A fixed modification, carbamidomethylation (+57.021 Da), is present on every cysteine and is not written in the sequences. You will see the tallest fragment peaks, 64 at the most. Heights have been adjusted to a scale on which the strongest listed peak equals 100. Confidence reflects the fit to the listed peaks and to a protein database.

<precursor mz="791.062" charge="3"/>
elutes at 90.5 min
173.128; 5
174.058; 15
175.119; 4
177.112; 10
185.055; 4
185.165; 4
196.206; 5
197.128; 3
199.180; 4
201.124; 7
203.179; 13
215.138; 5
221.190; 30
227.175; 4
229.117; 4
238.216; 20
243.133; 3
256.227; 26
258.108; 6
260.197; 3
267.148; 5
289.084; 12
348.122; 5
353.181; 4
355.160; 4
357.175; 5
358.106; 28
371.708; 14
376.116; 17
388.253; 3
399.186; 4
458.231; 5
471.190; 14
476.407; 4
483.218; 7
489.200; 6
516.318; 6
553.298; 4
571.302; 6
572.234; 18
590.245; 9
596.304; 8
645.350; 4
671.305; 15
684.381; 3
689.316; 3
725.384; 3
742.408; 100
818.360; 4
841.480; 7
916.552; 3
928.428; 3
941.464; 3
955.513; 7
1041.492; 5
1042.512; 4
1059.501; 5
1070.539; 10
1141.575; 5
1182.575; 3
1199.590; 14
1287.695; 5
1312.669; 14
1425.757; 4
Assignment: (+42.01)-MDSLTVEQILEDNVPEQQLK, probability 0.99
PTMs: acetylation on the N-terminus; Chemical formula: C101H167N25O38S; Theoretical neutral mass: 2370.1625 Da; Bond coverage: 18 of 19; Protein's organism: Nasonia vitripennis
Fragment annotation:
173.128; 5 [int SL-CO]
174.058; 15 [b_1]
175.119; 4 [unknown]
177.112; 10 [unknown]
185.055; 4 [unknown]
185.165; 4 [unknown]
196.206; 5 [unknown]
197.128; 3 [int VP]
199.180; 4 [int IL-CO]
201.124; 7 [int SL]
203.179; 13 [unknown]
215.138; 5 [int LT]
221.190; 30 [unknown]
227.175; 4 [int IL]
229.117; 4 [int VE]
238.216; 20 [unknown]
243.133; 3 [int LE]
256.227; 26 [unknown]
258.108; 6 [int EQ]
260.197; 3 [y_2]
267.148; 5 [unknown]
289.084; 12 [b_2]
348.122; 5 [a_3]
353.181; 4 [unknown]
355.160; 4 [int PEQ]
357.175; 5 [int VEQ]
358.106; 28 [b_3-H2O]
371.708; 14 [y_6++]
376.116; 17 [b_3]
388.253; 3 [y_3]
399.186; 4 [unknown]
458.231; 5 [unknown]
471.190; 14 [b_4-H2O]
476.407; 4 [unknown]
483.218; 7 [int PEQQ]
489.200; 6 [b_4]
516.318; 6 [y_4]
553.298; 4 [unknown]
571.302; 6 [unknown]
572.234; 18 [b_5-H2O]
590.245; 9 [b_5]
596.304; 8 [int PEQQL]
645.350; 4 [y_5]
671.305; 15 [b_6-H2O]
684.381; 3 [unknown]
689.316; 3 [b_6]
725.384; 3 [y_6-NH3]
742.408; 100 [y_6]
818.360; 4 [b_7]
841.480; 7 [y_7]
916.552; 3 [unknown]
928.428; 3 [unknown]
941.464; 3 [unknown]
955.513; 7 [y_8]
1041.492; 5 [b_9-H2O]
1042.512; 4 [unknown]
1059.501; 5 [b_9]
1070.539; 10 [y_9]
1141.575; 5 [unknown]
1182.575; 3 [unknown]
1199.590; 14 [y_10]
1287.695; 5 [unknown]
1312.669; 14 [y_11]
1425.757; 4 [y_12]

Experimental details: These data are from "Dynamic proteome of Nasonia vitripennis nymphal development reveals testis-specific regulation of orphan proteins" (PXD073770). Taxon: Nasonia vitripennis. The proteins underwent trypsin digestion. The data come from Q Exactive HF.